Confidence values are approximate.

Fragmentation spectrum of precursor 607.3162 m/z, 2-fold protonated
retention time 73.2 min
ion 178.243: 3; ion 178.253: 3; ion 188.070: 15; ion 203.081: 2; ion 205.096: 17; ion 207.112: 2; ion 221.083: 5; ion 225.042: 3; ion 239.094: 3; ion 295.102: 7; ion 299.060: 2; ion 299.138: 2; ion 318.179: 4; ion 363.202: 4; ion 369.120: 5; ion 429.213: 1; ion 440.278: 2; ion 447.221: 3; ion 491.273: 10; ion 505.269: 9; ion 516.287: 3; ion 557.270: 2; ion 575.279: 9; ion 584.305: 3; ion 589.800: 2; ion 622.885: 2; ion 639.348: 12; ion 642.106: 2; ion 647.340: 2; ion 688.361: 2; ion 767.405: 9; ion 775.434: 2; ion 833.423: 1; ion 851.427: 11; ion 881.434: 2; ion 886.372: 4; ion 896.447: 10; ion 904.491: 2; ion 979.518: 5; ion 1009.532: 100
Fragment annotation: [(1009.532, "b8"), (205.096, "y1"), (639.348, "b5"), (851.427, "y6"), (896.447, "b7"), (767.405, "b6"), (575.279, "y4"), (505.269, "b8^2"), (979.518, "y7"), (318.179, "y2"), (363.202, "b3"), (447.221, "y3"), (557.270, "y4-18"), (207.112, "a2"), (688.361, "y5"), (833.423, "y6-18"), (429.213, "y3-18")]
Putative IDs:
* AYKYIQELW | secure
Mods: none; Theoretical neutral mass: 1212.6179 Da; Error: -0.1 ppm; Matched intensity: 70%; Bonds covered: 7 of 8; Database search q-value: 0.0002; Protein match: Large ribosomal subunit protein eL15 (RPL15, P61313); Location: 3-11; Residues whose order the peaks leave open: A1-Y2

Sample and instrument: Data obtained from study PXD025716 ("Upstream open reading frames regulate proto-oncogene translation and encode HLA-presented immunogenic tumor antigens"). Organism(s): Homo sapiens. Sample details: material: CD34-enriched hematopoietic progenitor cells from mobilized blood; clinical group: benign (no hematological malignancy); extract: HLA class I peptides (W6/32 immunoaffinity); method: nano-LC-MS/MS, Orbitrap Fusion Lumos, CID, positive. No protease was used to prepare these peptides. How were the ions fragmented? By CID.